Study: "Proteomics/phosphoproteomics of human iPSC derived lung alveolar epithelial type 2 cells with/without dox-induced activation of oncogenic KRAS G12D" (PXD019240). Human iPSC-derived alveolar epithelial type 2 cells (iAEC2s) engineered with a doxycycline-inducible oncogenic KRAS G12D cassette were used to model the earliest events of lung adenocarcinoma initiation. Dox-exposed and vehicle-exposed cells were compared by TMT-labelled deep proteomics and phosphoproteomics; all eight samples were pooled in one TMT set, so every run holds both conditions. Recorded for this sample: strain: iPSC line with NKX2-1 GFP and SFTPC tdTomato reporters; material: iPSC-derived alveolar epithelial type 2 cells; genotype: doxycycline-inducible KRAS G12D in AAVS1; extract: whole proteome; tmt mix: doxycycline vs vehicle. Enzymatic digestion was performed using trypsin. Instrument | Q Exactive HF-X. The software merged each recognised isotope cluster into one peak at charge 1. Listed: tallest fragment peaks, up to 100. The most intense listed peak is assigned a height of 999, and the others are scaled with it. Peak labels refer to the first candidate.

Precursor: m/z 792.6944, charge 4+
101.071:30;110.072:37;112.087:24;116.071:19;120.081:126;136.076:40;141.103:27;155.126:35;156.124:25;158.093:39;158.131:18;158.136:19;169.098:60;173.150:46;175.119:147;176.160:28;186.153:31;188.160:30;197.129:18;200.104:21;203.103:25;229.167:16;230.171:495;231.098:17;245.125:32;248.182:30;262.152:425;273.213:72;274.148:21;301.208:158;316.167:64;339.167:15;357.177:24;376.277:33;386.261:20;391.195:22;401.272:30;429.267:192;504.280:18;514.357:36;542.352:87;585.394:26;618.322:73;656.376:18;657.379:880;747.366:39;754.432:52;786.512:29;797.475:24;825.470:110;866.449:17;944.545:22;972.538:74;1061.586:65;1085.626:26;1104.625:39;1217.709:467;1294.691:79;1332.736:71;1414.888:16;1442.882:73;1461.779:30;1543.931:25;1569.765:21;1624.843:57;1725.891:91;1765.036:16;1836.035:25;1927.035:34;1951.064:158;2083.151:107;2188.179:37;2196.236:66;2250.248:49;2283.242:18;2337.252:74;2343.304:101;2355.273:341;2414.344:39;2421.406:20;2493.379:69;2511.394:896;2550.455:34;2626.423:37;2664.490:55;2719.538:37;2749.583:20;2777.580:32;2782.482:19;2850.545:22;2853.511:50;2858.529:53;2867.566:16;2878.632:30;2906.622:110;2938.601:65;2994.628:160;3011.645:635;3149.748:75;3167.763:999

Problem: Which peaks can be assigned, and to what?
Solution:
| m/z | ion |
|---|---|
| 175.119 | y1 |
| 262.152 | y2 |
| 391.195 | y3 |
| 504.280 | y4 |
| 618.322 | y5 |
| 747.366 | y6 |
| 1104.625 | y7 |
| 1217.709 | y8 |
| 1332.736 | y9 |
| 1461.779 | y10 |
| 1624.843 | y11 |
| 1725.891 | y12 |
| 2083.151 | y13 |
| 2196.236 | y14 |
| 2343.304 | y15 |
| 2414.344 | y16 |
| 2511.394 | y17 |
| 2626.423 | y18 |
| 2867.566 | y20 |
| 301.208 | b1 |
| 429.267 | b2 |
| 542.352 | b3 |
| 657.379 | b4 |
| 754.432 | b5 |
| 825.470 | b6 |
| 972.538 | b7 |
| 1085.626 | b8 |
| 1442.882 | b9 |
| 1543.931 | b10 |
| 1836.035 | b12 |
| 1951.064 | b13 |
| 2421.406 | b15 |
| 2550.455 | b16 |
| 2664.490 | b17 |
| 2777.580 | b18 |
| 2906.622 | b19 |
| 158.093 | y1-NH3 |
| 245.125 | y2-NH3 |
| 2493.379 | y17-H2O |
| 2850.545 | y20-NH3 |
| 273.213 | a1 |
| 401.272 | a2 |
| 514.357 | a3 |
| 797.475 | a6 |
| 944.545 | a7 |
| 1414.888 | a9 |
| 2749.583 | a18 |
| 2878.632 | a19 |
| 3167.763 | parent |
| 141.103 | internal-PA-CO |
| 169.098 | internal-PA |
| 316.167 | internal-PAF |
| 357.177 | internal-QLD |
| 786.512 | internal-PAFIK[TMT6plex] |
| 101.071 | imm. Q |
| 112.087 | imm. R-NH3 |
| 120.081 | imm. F |
| 136.076 | imm. Y |
| 230.171 | whole tag |

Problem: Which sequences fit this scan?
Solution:
1. [TMT6plex]-AQLDPAFIK[TMT6plex]TYEDIK[TMT6plex]ENLESR (prob. 0.99)

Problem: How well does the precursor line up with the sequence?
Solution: With a calculated m/z of 792.6943, the error comes to +0.1 ppm.

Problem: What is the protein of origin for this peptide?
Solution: 3-mercaptopyruvate sulfurtransferase (MPST, P25325), residues 156 to 176.